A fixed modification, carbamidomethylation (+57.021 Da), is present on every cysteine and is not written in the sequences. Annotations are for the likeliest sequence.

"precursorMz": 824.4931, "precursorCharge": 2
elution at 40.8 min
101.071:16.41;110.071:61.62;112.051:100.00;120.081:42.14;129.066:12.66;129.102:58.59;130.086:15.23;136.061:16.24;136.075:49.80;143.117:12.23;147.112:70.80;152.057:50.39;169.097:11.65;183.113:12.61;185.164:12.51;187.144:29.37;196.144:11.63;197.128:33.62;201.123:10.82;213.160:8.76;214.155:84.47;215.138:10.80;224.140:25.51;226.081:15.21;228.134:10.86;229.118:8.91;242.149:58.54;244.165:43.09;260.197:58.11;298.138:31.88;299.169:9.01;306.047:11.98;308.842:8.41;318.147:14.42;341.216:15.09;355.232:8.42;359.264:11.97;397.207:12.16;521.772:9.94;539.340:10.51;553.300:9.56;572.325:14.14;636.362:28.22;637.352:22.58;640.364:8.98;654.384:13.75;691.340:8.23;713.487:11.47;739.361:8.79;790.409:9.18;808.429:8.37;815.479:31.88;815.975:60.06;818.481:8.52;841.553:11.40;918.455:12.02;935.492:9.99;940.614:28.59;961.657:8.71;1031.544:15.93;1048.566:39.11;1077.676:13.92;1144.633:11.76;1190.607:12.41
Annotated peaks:
- 147.112: y1+ +K
- 260.197: y2+ +I
- 359.264: y3+ +V
- 713.487: y6+ +LLQ
- 841.553: y7+ +Q
- 940.614: y8+ +V
- 1077.676: y9+ +H
- 539.340: y9++
- 654.384: y11++ +TE
- 242.149: b2+ +QI
- 341.216: b3+ +V
- 935.492: b8+
- 1048.566: b9+ +L
- 129.102: y1-H2O+
- 130.086: y1-NH3+
- 224.140: b2-H2O+
- 553.300: b5-H2O+
- 691.340: b6-NH3+
- 790.409: b7-NH3+
- 1031.544: b9-NH3+
- 1144.633: b10-NH3+
- 572.325: b10-H2O++
- 636.362: b11-H2O++
- 101.071: a1+
- 214.155: a2+
- 815.479: precursor-H2O++
- 815.975: precursor-NH3++
- 183.113: int(VT-H2O)
- 185.164: int(IV-CO)
- 201.123: int(VT)
- 213.160: int(IV)
- 228.134: int(VQ)
- 355.232: int(QLL)
- 110.071: imm(H)
Best hit: QIVTEHVQLLQVIK 99%
Mods: none; Calculated mass: 1646.9719 Da; Share of listed intensity explained: 58%; Cleavages seen: 10 of 13; Taxon: Homo sapiens; Observed mass: 1646.972 Da

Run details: Species sampled: Homo sapiens. Tandem mass spectra were obtained by HCD.